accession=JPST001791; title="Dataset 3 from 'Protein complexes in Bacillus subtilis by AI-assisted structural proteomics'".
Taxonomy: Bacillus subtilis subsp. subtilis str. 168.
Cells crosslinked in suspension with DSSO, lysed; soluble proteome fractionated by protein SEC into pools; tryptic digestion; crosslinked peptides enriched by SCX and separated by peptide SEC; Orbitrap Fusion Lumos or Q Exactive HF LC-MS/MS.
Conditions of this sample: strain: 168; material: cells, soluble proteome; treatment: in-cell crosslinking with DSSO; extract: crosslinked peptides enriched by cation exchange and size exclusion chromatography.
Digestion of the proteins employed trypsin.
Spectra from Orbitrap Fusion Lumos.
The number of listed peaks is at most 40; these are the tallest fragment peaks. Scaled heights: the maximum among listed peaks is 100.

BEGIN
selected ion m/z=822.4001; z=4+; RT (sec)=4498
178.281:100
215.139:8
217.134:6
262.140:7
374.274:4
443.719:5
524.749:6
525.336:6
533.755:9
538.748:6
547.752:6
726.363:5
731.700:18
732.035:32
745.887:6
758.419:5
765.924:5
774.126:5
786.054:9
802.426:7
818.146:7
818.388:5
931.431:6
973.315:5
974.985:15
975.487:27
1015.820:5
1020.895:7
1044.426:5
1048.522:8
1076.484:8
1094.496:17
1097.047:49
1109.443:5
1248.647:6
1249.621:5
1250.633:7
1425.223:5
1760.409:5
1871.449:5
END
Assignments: 262.140 y2 | 1249.621 y10 | 745.887 y12^2+ | 802.426 y13^2+ | 974.985 y16^2+ | 1048.522 y17^2+ | 1097.047 y18^2+ | 731.700 y18^3+ | 786.054 y19^3+ | 931.431 b7 | 1094.496 b8 | 547.752 b8^2+ | 1076.484 b8-H2O | 538.748 b8-H2O^2+ | 215.139 a2 | 818.146 parent-NH3^4+ | 732.035 y18^3+ isotope | 975.487 y16^2+ isotope | 1250.633 y10 isotope
Best candidate: EIIQHM[+15.9949]YYPFSEELQIFVQHDTFLDK, 90%
Error: +0.6 ppm
Share of listed intensity explained: 54%
From protein: Maltose phosphorylase (mdxK, O06993)
Residues: 532-557
Protein's organism: Bacillus subtilis
Order not fixed by the main ion series: E1-Y7, S11-E13, Q15-I16, F17-L24, D25-K26